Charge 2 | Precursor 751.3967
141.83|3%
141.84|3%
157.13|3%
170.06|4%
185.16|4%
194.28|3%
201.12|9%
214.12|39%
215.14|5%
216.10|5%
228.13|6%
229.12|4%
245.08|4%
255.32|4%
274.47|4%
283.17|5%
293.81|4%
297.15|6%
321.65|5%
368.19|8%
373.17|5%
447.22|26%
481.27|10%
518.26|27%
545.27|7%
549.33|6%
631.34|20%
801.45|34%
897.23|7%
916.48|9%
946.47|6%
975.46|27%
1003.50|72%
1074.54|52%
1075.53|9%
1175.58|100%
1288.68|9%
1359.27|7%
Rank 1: GGVLTASDGLLAGNEK, very high, 99%
Modified residues: none; Elemental formula: C63H108N18O24; Error: +0.3 ppm; Intensity explained: 73%; Backbone bonds with an ion: 9 of 15; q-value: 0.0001; From protein: Keratin, type I cytoskeletal 19 (KRT19, P08727); Taxon: Homo sapiens; Observed mass: 1500.779 Da; Peptide ends: one end was not made by the enzyme
Peak labels: y4 = 447.22; y5 = 518.26; y6 = 631.34; y8 = 801.45; y9 = 916.48; y10 = 1003.50; y11 = 1074.54; y12 = 1175.58; y13 = 1288.68; b3 = 214.12; y3-17 = 373.17; b6-18 = 481.27; LT internal = 215.14

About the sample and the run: The specimen is from Homo sapiens. Recorded for this sample: strain: HCT116; material: cells; treatment: doxorubicin and biotin; dose: doxorubicin 1 µM; biotin 50 µM; time: 24 h; medium: McCoy's 5A with dialyzed FBS; extract: streptavidin enrichment of biotinylated proteins. The sample was digested using trypsin. Instrument: Q Exactive. These are deconvoluted peaks, so an ion of higher charge, the precursor included, can appear at its 1+ m/z.